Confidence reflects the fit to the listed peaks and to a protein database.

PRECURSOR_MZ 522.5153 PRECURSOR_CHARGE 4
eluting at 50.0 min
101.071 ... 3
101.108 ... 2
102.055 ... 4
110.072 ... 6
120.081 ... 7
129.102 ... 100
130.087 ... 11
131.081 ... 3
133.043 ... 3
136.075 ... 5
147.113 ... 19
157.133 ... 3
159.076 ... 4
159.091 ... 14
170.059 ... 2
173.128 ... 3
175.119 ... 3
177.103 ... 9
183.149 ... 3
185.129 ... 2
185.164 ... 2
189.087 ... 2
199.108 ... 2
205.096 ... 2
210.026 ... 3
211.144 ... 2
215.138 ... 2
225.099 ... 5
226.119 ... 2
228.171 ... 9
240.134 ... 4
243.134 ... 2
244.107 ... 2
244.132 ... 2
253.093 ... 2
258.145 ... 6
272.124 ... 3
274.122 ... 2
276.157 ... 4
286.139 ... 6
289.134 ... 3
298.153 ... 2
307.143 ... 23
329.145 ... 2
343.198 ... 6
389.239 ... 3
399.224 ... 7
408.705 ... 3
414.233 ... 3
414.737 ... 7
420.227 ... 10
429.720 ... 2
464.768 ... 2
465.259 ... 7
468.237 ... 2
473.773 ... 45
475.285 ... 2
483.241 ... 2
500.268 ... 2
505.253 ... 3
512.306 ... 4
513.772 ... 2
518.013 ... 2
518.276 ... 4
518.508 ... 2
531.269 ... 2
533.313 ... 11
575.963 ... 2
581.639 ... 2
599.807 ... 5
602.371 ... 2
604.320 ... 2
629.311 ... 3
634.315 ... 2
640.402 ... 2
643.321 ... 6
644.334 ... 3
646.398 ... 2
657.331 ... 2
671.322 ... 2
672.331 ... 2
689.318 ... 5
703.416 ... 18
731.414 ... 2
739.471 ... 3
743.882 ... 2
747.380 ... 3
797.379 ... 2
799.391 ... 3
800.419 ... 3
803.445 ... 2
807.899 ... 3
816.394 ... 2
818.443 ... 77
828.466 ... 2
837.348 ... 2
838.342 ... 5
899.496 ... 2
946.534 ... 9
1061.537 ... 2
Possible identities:
  TGWKESISHDKATQELEK - 0.99
Mods: none
Chemical formula: C90H143N25O32
Intensity explained: 47%
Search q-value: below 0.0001
Source protein: Thymosin beta (DPMN_113171, A0A9D4KH13)
Residues: 64-81
Residues the ladder does not order: T1-G2, E5-S6, K11-A12, T13-Q14
Peaks accounted for: y1-H2O 129.102; y8++ 473.773; y1 147.113; imm. W 159.091; y1-NH3 130.087; y8 946.534; y8-NH3++ 465.259; imm. H 110.072; y11++ 643.321; y2-H2O 258.145; b6 689.318; y10++ 599.807; b2 159.076; imm. E 102.055; y2 276.157; y4 518.276; a2 131.081; y5-NH3 629.311; imm. Q 101.071; y3 389.239; y7-H2O 800.419; y14-NH3++ 799.391; y14++ 807.899; y6 747.380; b6-H2O 671.322; y15+++ 581.639; y4-H2O 500.268; y9++ 531.269; y9 1061.537; prec-H2O++++ 518.013; imm. K 101.108; y11-H2O++ 634.315

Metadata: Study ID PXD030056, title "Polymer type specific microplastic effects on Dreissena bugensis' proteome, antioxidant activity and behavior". The sample analysed here came from Dreissena rostriformis bugensis. The protease used was trypsin. The instrument was Q Exactive HF-X.